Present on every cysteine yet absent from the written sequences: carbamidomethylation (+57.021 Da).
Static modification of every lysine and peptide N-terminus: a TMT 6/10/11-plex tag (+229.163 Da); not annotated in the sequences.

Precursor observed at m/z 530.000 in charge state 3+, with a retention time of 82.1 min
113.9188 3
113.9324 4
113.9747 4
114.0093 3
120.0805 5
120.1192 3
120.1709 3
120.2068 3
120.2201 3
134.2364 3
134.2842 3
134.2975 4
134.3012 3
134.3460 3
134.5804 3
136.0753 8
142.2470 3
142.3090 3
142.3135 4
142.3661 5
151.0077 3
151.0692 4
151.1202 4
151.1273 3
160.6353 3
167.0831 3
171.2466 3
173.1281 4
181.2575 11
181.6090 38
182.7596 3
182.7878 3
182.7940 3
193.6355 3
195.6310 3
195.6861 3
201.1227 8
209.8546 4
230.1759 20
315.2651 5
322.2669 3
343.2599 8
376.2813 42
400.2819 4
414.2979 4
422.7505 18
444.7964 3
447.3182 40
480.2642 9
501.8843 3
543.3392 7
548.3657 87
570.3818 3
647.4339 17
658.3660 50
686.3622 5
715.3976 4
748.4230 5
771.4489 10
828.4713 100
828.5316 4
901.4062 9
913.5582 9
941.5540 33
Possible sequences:
1) IAEDLGLVTAK (near certain)
Molecular formula: C66[13C]8H128N14[15N]2O21
Stretches of unproven order: none
Peak assignments: 315.27 (a1) | 343.26 (b1) | 376.28 (y1) | 414.30 (b2) | 447.32 (y2) | 543.34 (b3) | 548.37 (y3) | 647.43 (y4) | 658.37 (b4) | 771.45 (b5) | 828.47 (b6) | 913.56 (a7) | 941.55 (b7)

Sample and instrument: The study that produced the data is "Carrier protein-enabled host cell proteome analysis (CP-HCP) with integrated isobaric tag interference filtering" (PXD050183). Taxon: Escherichia coli. The study tests how a high-abundance recombinant protein (BSA) interferes with quantification of E. coli host cell proteins in TMT-multiplexed carrier-proteome experiments. It compares MS2 and MS3 (SPS with real-time search) acquisition methods and introduces an interference detection channel to flag co-isolation and co-fragmentation. Experimental condition: strain: DH5-alpha; material: cell lysate digest; medium: LB broth. Proteolysis was carried out with trypsin. MS2 spectra: HCD, acquired on Orbitrap Fusion.